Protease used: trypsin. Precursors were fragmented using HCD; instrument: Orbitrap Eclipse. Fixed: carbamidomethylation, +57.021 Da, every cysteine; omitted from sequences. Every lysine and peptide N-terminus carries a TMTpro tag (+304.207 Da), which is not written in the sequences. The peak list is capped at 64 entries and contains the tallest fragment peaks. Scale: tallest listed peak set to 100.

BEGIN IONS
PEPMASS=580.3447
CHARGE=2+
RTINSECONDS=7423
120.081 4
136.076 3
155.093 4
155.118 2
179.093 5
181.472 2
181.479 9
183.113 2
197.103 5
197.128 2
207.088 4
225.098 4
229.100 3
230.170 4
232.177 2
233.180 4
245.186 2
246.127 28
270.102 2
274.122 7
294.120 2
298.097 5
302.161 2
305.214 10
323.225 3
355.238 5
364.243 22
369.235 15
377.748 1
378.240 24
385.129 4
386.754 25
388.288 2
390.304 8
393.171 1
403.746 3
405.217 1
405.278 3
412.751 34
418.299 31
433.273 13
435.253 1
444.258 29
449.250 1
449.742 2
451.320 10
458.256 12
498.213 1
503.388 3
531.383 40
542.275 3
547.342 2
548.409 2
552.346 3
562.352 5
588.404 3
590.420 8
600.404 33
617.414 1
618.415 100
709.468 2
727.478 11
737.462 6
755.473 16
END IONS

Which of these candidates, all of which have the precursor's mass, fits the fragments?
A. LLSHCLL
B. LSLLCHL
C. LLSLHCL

A
b and y ions with a match: 9 for A, 3 for B and 4 for C.

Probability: 0.90
Assigned peaks: int. SH-CO = 197.10; int. SH-H2O = 207.09; int. SH = 225.10; y2 = 245.19; int. CL-CO = 246.13; int. HC-CO = 270.10; int. CL = 274.12; int. HC = 298.10; cleaved tag = 305.21; b4-H2O 2+ = 369.24; b4 2+ = 378.24; int. SHC = 385.13; a1 = 390.30; y3 = 405.22; b1 = 418.30; b5-H2O 2+ = 449.25; b5 2+ = 458.26; int. LSHC = 498.21; a2 = 503.39; b2 = 531.38; y4 = 542.28; a3 = 590.42; b3-H2O = 600.40; b3 = 618.42; a4 = 727.48; b4-H2O = 737.46; b4 = 755.47